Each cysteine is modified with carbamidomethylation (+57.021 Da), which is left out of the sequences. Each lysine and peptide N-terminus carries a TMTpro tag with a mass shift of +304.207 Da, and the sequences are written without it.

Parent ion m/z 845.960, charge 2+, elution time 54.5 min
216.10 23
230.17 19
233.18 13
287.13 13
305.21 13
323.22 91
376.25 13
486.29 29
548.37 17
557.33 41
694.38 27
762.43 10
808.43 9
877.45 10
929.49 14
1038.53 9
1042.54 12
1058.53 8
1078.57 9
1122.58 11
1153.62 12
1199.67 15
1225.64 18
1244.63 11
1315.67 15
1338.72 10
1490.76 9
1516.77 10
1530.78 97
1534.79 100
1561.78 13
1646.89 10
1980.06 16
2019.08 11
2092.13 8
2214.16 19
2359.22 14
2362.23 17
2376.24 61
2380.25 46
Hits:
* AASVECISPVTPR 90%
Calculated monoisotopic mass: 1689.9044 Da
Backbone bonds with an ion: 5 of 12
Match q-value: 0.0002
Measured neutral mass: 1689.905 Da
Peak labels: 1315.67: y12, 929.49: y8, 376.25: b1, 305.21: whole tag, 1244.63: y11, 1122.58: b8, 762.43: b5, 1058.53: y9

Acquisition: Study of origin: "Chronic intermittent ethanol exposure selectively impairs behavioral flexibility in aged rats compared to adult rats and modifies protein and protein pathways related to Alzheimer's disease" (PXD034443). Organism: Rattus norvegicus. The digesting enzyme was trypsin. Data acquired on Q Exactive HF.